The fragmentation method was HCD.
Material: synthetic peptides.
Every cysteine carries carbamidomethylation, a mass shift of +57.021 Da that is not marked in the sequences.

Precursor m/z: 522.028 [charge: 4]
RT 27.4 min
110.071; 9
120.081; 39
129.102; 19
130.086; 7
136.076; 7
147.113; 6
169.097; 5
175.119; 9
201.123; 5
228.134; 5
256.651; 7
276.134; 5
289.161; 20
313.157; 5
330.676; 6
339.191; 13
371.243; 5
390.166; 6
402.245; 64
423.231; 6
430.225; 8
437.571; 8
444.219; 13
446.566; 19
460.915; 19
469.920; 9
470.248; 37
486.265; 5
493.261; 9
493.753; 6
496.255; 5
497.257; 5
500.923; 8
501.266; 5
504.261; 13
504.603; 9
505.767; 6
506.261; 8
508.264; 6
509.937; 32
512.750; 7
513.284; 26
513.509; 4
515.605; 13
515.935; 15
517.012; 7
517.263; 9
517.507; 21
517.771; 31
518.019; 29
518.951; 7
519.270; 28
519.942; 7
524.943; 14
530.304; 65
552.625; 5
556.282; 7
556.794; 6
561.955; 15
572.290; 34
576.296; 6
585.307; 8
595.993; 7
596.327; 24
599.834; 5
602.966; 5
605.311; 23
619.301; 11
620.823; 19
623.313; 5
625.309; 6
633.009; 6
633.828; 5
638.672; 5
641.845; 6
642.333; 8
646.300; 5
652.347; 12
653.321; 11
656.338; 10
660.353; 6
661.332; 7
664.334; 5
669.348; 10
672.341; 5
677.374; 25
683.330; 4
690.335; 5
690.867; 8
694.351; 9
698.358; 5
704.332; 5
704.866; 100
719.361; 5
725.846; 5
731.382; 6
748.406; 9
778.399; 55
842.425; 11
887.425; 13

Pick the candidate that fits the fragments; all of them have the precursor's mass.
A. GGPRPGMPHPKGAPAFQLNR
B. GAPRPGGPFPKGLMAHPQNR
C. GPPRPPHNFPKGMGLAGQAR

Option A. Tally of matched b and y ions: 23 for A, 4 for B and 2 for C.

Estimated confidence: 0.99
Ions assigned:
110.071 → immonium H
120.081 → immonium F
169.097 → int(AP)
175.119 → y_1
228.134 → int(LN)
276.134 → int(FQ)
289.161 → y_2
330.676 → y_5-NH3^2
339.191 → y_5^2
402.245 → y_3
423.231 → y_7^2
444.219 → b_9^2
446.566 → b_14^3
470.248 → b_15^3
504.261 → b_6-H2O
513.284 → y_4-NH3
517.771 → precursor-NH3^4
518.019 → precursor-NH3^4 M+1
519.270 → b_16^3
530.304 → y_4
556.794 → b_11^2
561.955 → b_17^3
576.296 → b_12-H2O^2
585.307 → b_12^2
599.834 → y_11^2
620.823 → b_13^2
653.321 → b_7
660.353 → y_5-NH3
669.348 → b_14^2
677.374 → y_5
704.866 → b_15^2
731.382 → y_6-NH3
748.406 → y_6
778.399 → b_16^2
842.425 → b_17^2
887.425 → b_9